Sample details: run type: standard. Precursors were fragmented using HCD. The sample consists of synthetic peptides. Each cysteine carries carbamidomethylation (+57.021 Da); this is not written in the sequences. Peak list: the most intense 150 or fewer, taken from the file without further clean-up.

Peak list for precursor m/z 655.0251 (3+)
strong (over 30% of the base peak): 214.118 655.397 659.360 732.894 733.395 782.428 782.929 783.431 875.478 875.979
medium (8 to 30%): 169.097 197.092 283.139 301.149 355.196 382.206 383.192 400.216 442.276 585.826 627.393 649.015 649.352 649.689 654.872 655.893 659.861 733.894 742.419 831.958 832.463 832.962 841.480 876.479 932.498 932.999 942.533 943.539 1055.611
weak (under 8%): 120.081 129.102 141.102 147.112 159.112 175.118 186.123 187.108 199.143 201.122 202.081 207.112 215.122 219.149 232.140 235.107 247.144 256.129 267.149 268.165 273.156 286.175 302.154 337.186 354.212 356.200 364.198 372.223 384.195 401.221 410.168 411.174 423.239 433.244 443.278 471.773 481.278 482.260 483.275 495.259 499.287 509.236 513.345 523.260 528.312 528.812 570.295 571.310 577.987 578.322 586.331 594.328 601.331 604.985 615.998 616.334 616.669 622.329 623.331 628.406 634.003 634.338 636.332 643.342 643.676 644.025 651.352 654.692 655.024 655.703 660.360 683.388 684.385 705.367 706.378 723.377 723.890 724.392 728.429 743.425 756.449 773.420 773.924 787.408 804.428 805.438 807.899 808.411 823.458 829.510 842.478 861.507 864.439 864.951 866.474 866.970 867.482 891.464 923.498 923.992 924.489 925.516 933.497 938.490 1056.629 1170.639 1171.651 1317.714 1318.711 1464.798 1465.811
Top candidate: VNSVVFFDITVDGKPLGR [confident]
Modifications: none | Monoisotopic mass: 1962.0575 Da | Intensity explained: 83% | Bonds covered: 15 of 17 | Precursor neutral mass: 1962.053 Da | Order not shown by the fragments: G13-K14, P15-L16
Fragment matches: 175.118 (y(1)+); 232.140 (y(2)+); 442.276 (y(4)+); 627.393 (y(6)+); 742.419 (y(7)+); 841.480 (y(8)+); 942.533 (y(9)+); 471.773 (y(9)++); 1055.611 (y(10)+); 528.312 (y(10)++); 1170.639 (y(11)+); 585.826 (y(11)++); 1317.714 (y(12)+); 659.360 (y(12)++); 732.894 (y(13)++); 782.428 (y(14)++); 831.958 (y(15)++); 875.478 (y(16)++); 932.498 (y(17)++); 214.118 (b(2)+); 301.149 (b(3)+); 400.216 (b(4)+); 499.287 (b(5)+); 866.474 (b(16)++); 925.516 (y(9)-NH3+); 723.890 (y(13)-H2O++); 773.420 (y(14)-H2O++); 866.970 (y(16)-NH3++); 923.498 (y(17)-H2O++); 197.092 (b(2)-NH3+); 283.139 (b(3)-H2O+); 382.206 (b(4)-H2O+); 383.192 (b(4)-NH3+); 481.278 (b(5)-H2O+); 482.260 (b(5)-NH3+); 186.123 (a(2)+); 273.156 (a(3)+); 372.223 (a(4)+); 649.015 (prec-H2O+++); 655.024 (prec+++); 159.112 (SV-CO internal); 169.097 (SV-H2O internal); 187.108 (SV internal); 199.143 (VV internal); 201.122 (TV internal); 202.081 (NS internal); 219.149 (VF-CO internal); 247.144 (VF internal); 268.165 (PLG internal); 286.175 (SVV internal); 410.168 (FFD internal); 433.244 (SVVF internal); 509.236 (VFFD internal); 120.081 (Imm-F); 215.122 (b(2)+ iso1); 302.154 (b(3)+ iso1); 384.195 (b(4)-NH3+ iso1); 401.221 (b(4)+ iso1); 411.174 (FFD internal iso1); 443.278 (y(4)+ iso1); 528.812 (y(10)++ iso1); 586.331 (y(11)++ iso1); 649.352 (prec-H2O+++ iso1); 649.689 (prec-H2O+++ iso2); 659.861 (y(12)++ iso1); 660.360 (y(12)++ iso2); 724.392 (y(13)-H2O++ iso1); 733.395 (y(13)++ iso1); 733.894 (y(13)++ iso2); 743.425 (y(7)+ iso1); 773.924 (y(14)-H2O++ iso1); 782.929 (y(14)++ iso1); 783.431 (y(14)++ iso2); 832.463 (y(15)++ iso1); 832.962 (y(15)++ iso2); 842.478 (y(8)+ iso1); 875.979 (y(16)++ iso1); 876.479 (y(16)++ iso2); 923.992 (y(17)-H2O++ iso1); 924.489 (y(17)-H2O++ iso2); 932.999 (y(17)++ iso1); 933.497 (y(17)++ iso2); 943.539 (y(9)+ iso1); 1171.651 (y(11)+ iso1); 1318.711 (y(12)+ iso1)